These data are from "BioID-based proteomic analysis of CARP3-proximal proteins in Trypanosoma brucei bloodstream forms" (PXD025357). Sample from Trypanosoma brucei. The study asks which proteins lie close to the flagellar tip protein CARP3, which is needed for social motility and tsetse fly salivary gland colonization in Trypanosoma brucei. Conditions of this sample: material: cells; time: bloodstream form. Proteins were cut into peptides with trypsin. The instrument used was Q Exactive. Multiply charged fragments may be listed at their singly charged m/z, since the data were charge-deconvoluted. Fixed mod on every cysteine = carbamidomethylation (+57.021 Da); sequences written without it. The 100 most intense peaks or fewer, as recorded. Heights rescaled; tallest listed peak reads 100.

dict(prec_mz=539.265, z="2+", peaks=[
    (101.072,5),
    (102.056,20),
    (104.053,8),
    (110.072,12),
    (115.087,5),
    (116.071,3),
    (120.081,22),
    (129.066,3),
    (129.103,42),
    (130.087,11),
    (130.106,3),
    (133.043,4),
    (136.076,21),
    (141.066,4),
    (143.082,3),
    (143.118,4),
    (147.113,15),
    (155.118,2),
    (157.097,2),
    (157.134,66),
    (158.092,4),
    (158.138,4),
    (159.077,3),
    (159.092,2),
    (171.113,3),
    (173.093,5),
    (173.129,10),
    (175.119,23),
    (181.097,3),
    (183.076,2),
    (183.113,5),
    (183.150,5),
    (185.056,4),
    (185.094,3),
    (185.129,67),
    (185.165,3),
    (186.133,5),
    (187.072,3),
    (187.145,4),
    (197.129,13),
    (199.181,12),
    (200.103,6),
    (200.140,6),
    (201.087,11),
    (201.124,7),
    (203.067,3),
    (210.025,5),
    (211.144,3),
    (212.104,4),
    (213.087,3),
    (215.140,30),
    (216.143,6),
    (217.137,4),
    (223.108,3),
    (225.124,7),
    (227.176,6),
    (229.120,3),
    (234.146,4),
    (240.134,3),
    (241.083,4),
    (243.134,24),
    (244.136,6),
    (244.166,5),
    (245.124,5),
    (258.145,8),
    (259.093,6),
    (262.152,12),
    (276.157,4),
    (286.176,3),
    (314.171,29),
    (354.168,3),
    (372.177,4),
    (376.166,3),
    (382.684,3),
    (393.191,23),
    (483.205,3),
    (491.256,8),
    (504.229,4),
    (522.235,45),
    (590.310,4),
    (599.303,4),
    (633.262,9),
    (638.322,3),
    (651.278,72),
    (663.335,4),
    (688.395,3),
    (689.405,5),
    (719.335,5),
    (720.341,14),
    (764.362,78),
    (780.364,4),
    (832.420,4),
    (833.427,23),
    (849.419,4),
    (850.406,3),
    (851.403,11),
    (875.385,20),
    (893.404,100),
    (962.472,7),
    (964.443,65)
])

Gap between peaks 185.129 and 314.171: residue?
The two peaks differ by 129.042; this matches glutamate (E), residue mass 129.043.

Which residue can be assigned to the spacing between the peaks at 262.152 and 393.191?
The spacing of 131.039 matches methionine (M), whose residue mass is 131.040.

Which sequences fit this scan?
1. LAELEEMSR (confidence 0.99)

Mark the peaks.
893.404,y7
764.362,y6
651.278,y5
185.129,b2
157.134,a2
964.443,y8
522.235,y4
215.140,internal EL-CO
314.171,b3
243.134,internal EL
393.191,y3
175.119,y1
102.056,imm(E)
262.152,y2
201.087,internal AE
633.262,y5-H2O
104.053,imm(M)
225.124,internal EL-H2O
216.143,internal EL-CO isotope
244.136,internal EL isotope
259.093,internal EE
173.093,internal AE-CO
245.124,y2-NH3
186.133,b2 isotope
372.177,internal ELE
158.138,a2 isotope
158.092,y1-NH3
504.229,y4-H2O
241.083,internal EE-H2O
354.168,internal ELE-H2O
376.166,y3-NH3
286.176,a3
382.684,y6++
183.076,internal AE-H2O

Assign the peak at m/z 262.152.
At m/z 262.152: y2, corresponding to the last 2 residues (SR), charge 1+.